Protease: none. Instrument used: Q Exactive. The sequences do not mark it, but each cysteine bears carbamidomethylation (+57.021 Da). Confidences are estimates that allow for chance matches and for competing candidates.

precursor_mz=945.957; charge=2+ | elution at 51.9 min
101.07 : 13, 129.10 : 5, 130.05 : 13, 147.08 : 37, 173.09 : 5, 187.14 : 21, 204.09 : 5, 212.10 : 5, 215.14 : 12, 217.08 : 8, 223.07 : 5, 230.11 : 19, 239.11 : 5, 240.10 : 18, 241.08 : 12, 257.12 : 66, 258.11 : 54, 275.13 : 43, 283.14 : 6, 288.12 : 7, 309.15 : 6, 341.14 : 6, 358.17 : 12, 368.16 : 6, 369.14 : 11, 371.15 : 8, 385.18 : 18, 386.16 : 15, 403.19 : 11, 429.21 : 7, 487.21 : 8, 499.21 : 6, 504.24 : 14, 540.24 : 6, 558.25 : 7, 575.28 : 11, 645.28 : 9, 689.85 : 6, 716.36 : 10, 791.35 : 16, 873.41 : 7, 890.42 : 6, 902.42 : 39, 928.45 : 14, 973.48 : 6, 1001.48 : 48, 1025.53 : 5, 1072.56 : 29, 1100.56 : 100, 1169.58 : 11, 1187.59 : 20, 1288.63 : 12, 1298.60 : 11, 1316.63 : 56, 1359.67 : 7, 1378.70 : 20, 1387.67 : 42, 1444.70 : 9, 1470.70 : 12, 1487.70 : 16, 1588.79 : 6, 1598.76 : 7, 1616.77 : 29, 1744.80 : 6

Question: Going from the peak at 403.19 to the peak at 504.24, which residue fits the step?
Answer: The peaks are 101.05 apart, matching threonine (T) with residue mass 101.05.

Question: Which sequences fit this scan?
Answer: TIETRDGEVVSEATQQQ
Confidence: 0.99

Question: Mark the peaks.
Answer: 130.05: y1-17 | 147.08: y1 | 173.09: internal AT | 187.14: a2 | 212.10: internal TQ-18 | 215.14: b2 | 217.08: internal SE | 230.11: internal TQ | 257.12: y2-18 | 258.11: y2-17 | 275.13: y2 | 288.12: internal SEA | 358.17: internal TQQ | 385.18: y3-18 | 386.16: y3-17 | 403.19: y3 | 429.21: internal ATQQ | 487.21: y4-17 | 504.24: y4 | 558.25: y5-17 | 575.28: y5 | 716.36: b6 | 791.35: y7 | 890.42: y8 | 902.42: b8 | 1001.48: b9 | 1072.56: a10 | 1100.56: b10 | 1169.58: b11-18 | 1187.59: b11 | 1288.63: a12 | 1316.63: b12 | 1359.67: a13 | 1387.67: b13 | 1470.70: b14-18 | 1588.79: a15 | 1598.76: b15-18 | 1616.77: b15

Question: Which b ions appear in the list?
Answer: b2, b6, b8, b9, b10, b11, b12, b13 and b15.

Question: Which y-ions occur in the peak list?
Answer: y1, y2, y3, y4, y5, y7 and y8.

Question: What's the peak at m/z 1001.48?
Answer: Assignment for m/z 1001.48: b9, i.e. the first 9 residues (TIETRDGEV), charge 1+.

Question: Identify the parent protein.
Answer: Desmin (Des, P31001), residues 449 to 465.